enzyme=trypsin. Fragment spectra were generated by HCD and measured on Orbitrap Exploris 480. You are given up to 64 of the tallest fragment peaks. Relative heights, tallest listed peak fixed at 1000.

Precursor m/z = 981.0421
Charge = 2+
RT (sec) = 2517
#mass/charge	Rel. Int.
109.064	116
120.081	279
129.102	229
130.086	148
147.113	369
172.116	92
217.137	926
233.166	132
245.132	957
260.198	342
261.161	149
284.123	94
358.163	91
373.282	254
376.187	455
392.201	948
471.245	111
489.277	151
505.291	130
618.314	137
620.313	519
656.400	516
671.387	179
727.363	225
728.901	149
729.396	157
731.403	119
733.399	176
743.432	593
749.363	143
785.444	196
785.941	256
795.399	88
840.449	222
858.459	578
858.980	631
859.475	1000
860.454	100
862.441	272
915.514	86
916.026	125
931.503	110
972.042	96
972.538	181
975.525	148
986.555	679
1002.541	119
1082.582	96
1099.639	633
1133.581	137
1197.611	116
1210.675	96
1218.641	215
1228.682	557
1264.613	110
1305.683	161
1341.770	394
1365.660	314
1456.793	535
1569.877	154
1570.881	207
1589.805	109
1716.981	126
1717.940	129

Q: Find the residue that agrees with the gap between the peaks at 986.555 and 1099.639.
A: It works out to 113.084, which fits leucine or isoleucine (L/I) (residue mass 113.084).

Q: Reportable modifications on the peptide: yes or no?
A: None to report.

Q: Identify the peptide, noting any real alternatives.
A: MIFLDLELKDSPGELLK
Assignment confidence: very strong
Other contenders: -

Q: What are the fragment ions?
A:
ion	m/z
y15++ isotope	859.475
b2	245.132
b3	392.201
a2	217.137
y9	986.555
y10	1099.639
y15++	858.980
y7	743.432
y8	858.459
y11	1228.682
y13	1456.793
b5	620.313
y6	656.400
FLD internal	376.187
y12	1341.770
y1	147.113
y2	260.198
Imm-F	120.081
b7	862.441
y14++ isotope	785.941
y3	373.282
y1-H2O	129.102
y8-H2O	840.449
b10	1218.641
y14 isotope	1570.881
y14++	785.444
prec-H2O++ isotope	972.538
y12++	671.387
b6	733.399
b11	1305.683
y14	1569.877
IF internal	261.161
y13++	728.901
y1-NH3	130.086
b8	975.525
IF-CO internal	233.166
LDLE internal	471.245
prec-H2O++	972.042
y11-H2O	1210.675
PGE internal	284.123
DLE internal	358.163
y16++	915.514
Probable second peptide in the scan: GSLLNITMMAASVGQQSVR [z=2] - y4 489.277, y9 931.503, y10 1002.541, y11 1133.581, y12 1264.613, y13 1365.660